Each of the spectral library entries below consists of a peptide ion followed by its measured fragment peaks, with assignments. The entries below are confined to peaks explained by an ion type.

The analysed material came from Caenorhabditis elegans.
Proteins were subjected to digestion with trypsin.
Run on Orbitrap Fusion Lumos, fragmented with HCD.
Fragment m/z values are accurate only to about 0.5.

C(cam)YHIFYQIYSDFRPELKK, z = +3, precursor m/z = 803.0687
(275.25,92) = y2+ | (296.15,207) = a2+ | (459.66,379) = y7++ | (461.23,546) = b3+
(462.22,109) = b3+ isotope | (574.37,400) = b4+ | (695.72,485) = y16+++ | (698.67,110) = y11++
(721.25,157) = b5+ | (797.51,384) = prec-H2O+++ | (844.30,184) = y13++ | (917.87,999) = y14++
(974.31,636) = y15++ | (1010.92,166) = b15++ | (1012.40,184) = b7+ | (1067.39,124) = b16++
(1119.52,141) = y9+ | (1125.69,101) = b8+ | (1282.73,118) = y10+
Confidence in the match: 99%

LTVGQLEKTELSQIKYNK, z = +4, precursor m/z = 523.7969
(215.26,185) = b2+ | (261.19,52) = y2+ | (424.27,54) = y3+ | (552.35,118) = y4+
(553.54,54) = y4+ isotope | (561.84,52) = y9++ | (574.97,114) = y14+++ | (594.05,687) = y15+++
(627.06,999) = y16+++ | (660.75,388) = y17+++ | (676.73,103) = y11++ | (740.90,110) = y12++
(793.60,50) = y6+ | (797.54,208) = y13++ | (890.39,687) = y15++
Confidence in the match: 99%

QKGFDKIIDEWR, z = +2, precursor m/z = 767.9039
(239.16,61) = b2-H2O+ | (361.18,81) = y2+ | (490.23,84) = y3+ | (558.35,30) = b5-H2O+
(605.31,40) = y4+ | (640.00,37) = y10++ | (703.90,42) = y11++ | (718.32,80) = y5+
(759.23,999) = prec-H2O++ | (800.43,27) = b7-NH3+ | (831.43,59) = y6+ | (959.53,80) = y7+
(1028.49,34) = b9-NH3+ | (1074.50,48) = y8+ | (1157.55,24) = b10-NH3+ | (1278.71,127) = y10+
Confidence in the match: 99%

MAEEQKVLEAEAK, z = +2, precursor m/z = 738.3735
(203.02,512) = b2+ | (218.10,694) = y2+ | (332.20,460) = b3+ | (347.27,149) = y3+
(418.30,460) = y4+ | (444.27,219) = y8++ | (461.23,258) = b4+ | (547.28,416) = y5+
(572.98,173) = y10++ | (589.13,207) = b5+ | (637.45,660) = y11++ | (660.42,351) = y6+
(672.83,999) = y12++ | (729.79,811) = prec-H2O++ | (759.46,419) = y7+ | (798.35,216) = b7-H2O+
(816.44,397) = b7+ | (887.42,965) = y8+ | (888.59,164) = y8+ isotope | (929.31,377) = b8+
(1015.58,188) = y9+ | (1058.43,322) = b9+ | (1129.40,154) = b10+ | (1144.80,363) = y10+
(1258.48,307) = b11+ | (1273.63,284) = y11+
Confidence in the match: 99%

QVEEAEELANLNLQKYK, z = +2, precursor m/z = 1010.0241
(211.06,395) = b2-NH3+ | (228.15,921) = b2+ | (310.23,572) = y2+ | (357.28,381) = b3+
(438.48,497) = y3+ | (468.36,655) = b4-H2O+ | (486.20,457) = b4+ | (539.24,235) = b5-H2O+
(540.30,606) = b5-NH3+ | (557.41,357) = b5+ | (566.24,458) = y4+ | (669.25,464) = b6-NH3+
(679.41,403) = y5+ | (686.40,243) = b6+ | (793.54,574) = y6+ | (794.56,348) = y6+ isotope
(906.66,436) = y7+ | (928.51,254) = b8+ | (982.46,244) = b9-NH3+ | (1020.50,423) = y8+
(1091.58,999) = y9+ | (1204.81,606) = y10+ | (1333.84,344) = y11+
Confidence in the match: 99%

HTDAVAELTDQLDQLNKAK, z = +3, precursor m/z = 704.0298
(211.05,200) = a2+ | (239.15,195) = b2+ | (351.25,240) = y6++ | (408.86,168) = y7++
(460.88,609) = b9-H2O++ | (469.79,316) = b9++ | (524.30,404) = b5+ | (527.23,162) = b10++
(573.34,202) = y5+ | (637.51,272) = y11++ | (698.28,999) = prec-H2O+++ | (701.47,517) = y6+
(724.36,808) = b7+ | (725.39,348) = b7+ isotope | (816.41,979) = y7+ | (817.45,639) = y7+ isotope
(837.45,293) = b8+ | (920.44,160) = b9-H2O+ | (929.46,480) = y8+ | (930.63,270) = y8+ isotope
(938.23,197) = b17-H2O++ | (987.28,374) = y18++ | (1181.49,165) = b11+ | (1273.65,175) = y11+
Confidence in the match: 99%